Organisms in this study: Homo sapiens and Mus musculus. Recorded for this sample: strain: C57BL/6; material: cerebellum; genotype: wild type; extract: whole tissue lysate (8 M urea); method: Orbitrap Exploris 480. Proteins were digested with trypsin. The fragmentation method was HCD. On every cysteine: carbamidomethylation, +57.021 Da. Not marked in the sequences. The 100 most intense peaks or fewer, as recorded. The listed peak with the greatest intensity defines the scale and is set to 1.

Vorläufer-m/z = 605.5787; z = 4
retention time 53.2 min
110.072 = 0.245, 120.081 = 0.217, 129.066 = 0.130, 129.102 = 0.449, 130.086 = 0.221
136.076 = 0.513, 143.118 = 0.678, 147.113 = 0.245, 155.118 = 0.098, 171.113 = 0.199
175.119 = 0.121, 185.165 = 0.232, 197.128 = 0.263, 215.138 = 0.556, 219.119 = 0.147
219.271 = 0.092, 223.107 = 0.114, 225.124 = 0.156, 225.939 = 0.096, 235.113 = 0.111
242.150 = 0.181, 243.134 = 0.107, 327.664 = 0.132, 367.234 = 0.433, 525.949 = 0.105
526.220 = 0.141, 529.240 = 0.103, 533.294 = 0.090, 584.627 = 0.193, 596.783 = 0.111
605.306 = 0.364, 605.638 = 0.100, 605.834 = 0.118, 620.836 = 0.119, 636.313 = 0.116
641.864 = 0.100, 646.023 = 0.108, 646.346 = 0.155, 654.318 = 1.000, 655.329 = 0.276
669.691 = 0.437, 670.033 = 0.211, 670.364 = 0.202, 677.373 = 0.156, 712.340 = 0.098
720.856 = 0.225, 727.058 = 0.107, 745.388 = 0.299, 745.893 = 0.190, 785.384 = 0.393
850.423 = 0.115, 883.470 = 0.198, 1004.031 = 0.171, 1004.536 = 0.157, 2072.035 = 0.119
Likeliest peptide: ELGIAGLYLHSKLEQIPEGSHK
Assignment confidence: 0.90
Next best: -
Modified residues: none | Theoretical neutral mass: 2418.2907 Da | Error: -2.1 ppm | Share of listed intensity explained: 55% | Backbone bonds with an ion: 8 of 21 | Measured neutral mass: 2418.286 Da | Stretches of unproven order: E1-L2, G3-I4, G6-L7, Y8-L9, H10-K12, L13-I16, P17-H21
Assigned peaks: y1 +K 147.113, y6 654.318, y6^2 327.664, y13^2 745.388, y15^2 +YL 883.470, y17^3 +GL 646.023, y18^2 +A 1004.031, y18^3 669.691, b2 +EL 243.134, b12^2 641.864, y1-H2O 129.102, y1-NH3 130.086, y6-H2O 636.313, b2-H2O 225.124, a2 215.138, int AG 129.066, int LG-CO 143.118, int LG 171.113, int QI 242.150, imm H 110.072, imm Y 136.076, y13^2 isotope 745.893, y18^2 isotope 1004.536